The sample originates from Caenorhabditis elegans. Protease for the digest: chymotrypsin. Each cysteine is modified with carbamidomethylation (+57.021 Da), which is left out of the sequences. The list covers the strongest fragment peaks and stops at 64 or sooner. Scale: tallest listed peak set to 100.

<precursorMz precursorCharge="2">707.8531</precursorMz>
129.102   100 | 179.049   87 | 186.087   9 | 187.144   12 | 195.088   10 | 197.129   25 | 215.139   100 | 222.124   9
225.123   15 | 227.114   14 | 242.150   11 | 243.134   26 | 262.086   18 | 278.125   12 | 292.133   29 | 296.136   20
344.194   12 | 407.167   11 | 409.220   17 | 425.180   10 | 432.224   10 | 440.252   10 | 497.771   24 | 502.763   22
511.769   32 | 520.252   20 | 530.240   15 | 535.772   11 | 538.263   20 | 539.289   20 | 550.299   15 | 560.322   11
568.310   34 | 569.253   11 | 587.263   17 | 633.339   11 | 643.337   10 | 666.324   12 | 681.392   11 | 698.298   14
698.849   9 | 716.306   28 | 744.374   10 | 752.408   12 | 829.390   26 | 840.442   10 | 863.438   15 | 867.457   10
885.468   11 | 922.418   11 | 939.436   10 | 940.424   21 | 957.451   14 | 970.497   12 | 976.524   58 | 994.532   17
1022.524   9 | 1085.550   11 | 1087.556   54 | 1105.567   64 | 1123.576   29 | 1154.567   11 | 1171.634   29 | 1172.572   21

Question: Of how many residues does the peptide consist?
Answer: The peptide is 12 residues long.

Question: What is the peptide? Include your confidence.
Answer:
1. ELSKQIEGHTIC (high)

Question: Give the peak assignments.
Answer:
| m/z | ion |
|---|---|
| 215.139 | a2 |
| 179.049 | y1 |
| 1105.567 | b10-H2O |
| 568.310 | b5-H2O |
| 511.769 | b9++ |
| 1123.576 | b10 |
| 292.133 | y2 |
| 716.306 | y6 |
| 243.134 | b2 |
| 829.390 | y7 |
| 502.763 | b9-H2O++ |
| 940.424 | y8-NH3 |
| 1172.572 | y10 |
| 296.136 | GHT internal |
| 409.220 | GHTI internal |
| 994.532 | a9 |
| 587.263 | y5 |
| 225.123 | b2-H2O |
| 530.240 | y4 |
| 957.451 | y8 |
| 698.298 | y6-H2O |
| 278.125 | GHT-H2O internal |
| 344.194 | SKQ internal |
| 1085.550 | y9 |
| 569.253 | y5-H2O |
| 242.150 | QI internal |
| 885.468 | b8 |
| 1154.567 | y10-H2O |
| 681.392 | b6-H2O |
| 195.088 | GH internal |
| 425.180 | EGHT internal |
| 867.457 | b8-H2O |
| 440.252 | b4-H2O |
| 939.436 | y8-H2O |
| 643.337 | y11++ |
| 1022.524 | b9 |
| 698.849 | precursor-H2O++ |